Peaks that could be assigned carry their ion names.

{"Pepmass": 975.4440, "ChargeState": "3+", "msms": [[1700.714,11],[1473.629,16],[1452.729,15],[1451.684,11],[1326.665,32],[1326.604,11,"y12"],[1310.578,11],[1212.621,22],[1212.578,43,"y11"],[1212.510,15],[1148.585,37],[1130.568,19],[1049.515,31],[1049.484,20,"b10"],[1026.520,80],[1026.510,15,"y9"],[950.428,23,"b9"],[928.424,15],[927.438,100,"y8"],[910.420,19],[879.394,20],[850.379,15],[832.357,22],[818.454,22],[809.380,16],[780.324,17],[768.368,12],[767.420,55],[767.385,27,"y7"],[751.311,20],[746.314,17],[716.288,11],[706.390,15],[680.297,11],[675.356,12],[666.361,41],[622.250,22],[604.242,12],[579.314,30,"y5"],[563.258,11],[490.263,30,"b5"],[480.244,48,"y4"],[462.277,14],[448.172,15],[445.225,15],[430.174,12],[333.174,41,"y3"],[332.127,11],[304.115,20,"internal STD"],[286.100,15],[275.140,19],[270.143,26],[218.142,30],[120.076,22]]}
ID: GVLGYTEDDVVSTDFNGEVC(cam)TSVFDAK
Confidence in the match: 90%
Competing matches: none found
Molecular formula: C126H190N30O48S
Monoisotopic mass: 2923.3069 Da
Mass error: +1.1 ppm
Source protein: Glyceraldehyde-3-phosphate dehydrogenase A (gapA, P0A9B4)

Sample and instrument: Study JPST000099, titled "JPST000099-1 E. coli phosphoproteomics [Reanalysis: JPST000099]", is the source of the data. The sample was taken from Escherichia coli. Sample conditions: extract: phosphopeptide enrichment. Proteolytic enzyme: trypsin. Instrument for these spectra: TripleTOF 5600.